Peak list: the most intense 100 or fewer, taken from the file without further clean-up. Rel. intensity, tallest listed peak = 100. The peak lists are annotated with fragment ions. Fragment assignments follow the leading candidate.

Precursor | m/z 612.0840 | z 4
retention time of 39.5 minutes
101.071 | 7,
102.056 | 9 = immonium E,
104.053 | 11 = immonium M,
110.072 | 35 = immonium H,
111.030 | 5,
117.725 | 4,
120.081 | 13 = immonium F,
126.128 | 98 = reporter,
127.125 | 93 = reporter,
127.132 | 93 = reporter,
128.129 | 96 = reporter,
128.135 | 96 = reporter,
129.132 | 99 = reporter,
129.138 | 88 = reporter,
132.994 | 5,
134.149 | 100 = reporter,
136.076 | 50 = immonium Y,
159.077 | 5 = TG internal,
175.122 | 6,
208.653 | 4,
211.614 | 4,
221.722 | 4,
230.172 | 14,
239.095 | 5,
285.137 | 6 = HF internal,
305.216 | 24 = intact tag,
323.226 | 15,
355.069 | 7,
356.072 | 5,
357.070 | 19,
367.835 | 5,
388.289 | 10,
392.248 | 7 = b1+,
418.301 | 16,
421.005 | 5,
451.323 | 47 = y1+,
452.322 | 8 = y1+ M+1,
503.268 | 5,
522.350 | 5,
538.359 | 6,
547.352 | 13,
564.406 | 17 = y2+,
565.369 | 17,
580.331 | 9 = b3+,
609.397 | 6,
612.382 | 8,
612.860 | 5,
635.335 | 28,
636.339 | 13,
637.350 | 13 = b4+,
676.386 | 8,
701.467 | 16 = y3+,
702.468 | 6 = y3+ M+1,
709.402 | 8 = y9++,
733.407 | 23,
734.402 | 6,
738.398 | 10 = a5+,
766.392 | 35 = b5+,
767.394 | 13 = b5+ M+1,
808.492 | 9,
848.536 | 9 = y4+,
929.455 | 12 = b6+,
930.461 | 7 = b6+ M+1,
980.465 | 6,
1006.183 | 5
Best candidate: (+304.21)-SSTGEYVVMTTHFHLK(+304.21)
Match confidence: confident
Molecular formula: C98[13C]14H175N23[15N]4O31S
Error: +2.0 ppm
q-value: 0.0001
Order taken from the database: S2-T3, V8-H12

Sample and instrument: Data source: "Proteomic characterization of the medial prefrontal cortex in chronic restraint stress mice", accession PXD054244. Source organism: Mus musculus. Sample conditions: material: medial prefrontal cortex. Digestion was done with trypsin. MS instrument: Orbitrap Fusion Lumos.